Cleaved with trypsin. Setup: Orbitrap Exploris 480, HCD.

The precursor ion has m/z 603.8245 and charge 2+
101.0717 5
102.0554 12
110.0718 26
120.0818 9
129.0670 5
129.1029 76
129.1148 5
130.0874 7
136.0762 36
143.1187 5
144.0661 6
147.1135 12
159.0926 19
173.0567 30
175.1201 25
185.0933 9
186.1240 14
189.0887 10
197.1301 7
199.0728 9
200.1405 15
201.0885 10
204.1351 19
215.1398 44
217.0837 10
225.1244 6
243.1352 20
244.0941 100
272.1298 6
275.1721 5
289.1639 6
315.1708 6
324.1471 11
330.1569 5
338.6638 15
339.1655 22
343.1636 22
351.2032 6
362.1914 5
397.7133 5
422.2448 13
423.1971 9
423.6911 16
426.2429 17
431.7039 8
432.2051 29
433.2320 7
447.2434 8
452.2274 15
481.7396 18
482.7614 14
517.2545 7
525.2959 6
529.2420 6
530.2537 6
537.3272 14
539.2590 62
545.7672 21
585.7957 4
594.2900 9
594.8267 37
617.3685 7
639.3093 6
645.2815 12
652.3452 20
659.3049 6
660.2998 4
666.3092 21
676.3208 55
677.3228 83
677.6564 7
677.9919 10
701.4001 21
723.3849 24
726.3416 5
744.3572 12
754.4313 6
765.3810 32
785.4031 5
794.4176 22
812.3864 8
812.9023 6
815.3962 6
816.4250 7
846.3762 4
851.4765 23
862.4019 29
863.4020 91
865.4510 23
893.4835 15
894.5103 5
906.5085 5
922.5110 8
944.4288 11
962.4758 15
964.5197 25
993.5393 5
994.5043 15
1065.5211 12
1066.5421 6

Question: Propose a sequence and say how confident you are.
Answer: EIAKVEDFAGK - confident, 99%

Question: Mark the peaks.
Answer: a1 (102.0554); Imm-F (120.0818); y1-18 (129.1029); y1-17 (130.0874); y1 (147.1135); y2-18 (186.1240); y2 (204.1351); a2 (215.1398); b2-18 (225.1244); b2 (243.1352); y3 (275.1721); y4 (422.2448); y8^2+ (447.2434); y9^2+ (482.7614); parent-18^2+ (594.8267); y6 (666.3092); y7 (765.3810); b7 (785.4031); y8 (893.4835); y9 (964.5197)
Probably co-isolated: DGAVWHSYGGR, 2+, precursor 602.78. Ions: b2 (173.0567); y1 (175.1201); b3 (244.0941); y3 (289.1639); b4 (343.1636); y4 (452.2274); b5 (529.2420); y5 (539.2590); y6 (676.3208); y7 (862.4019)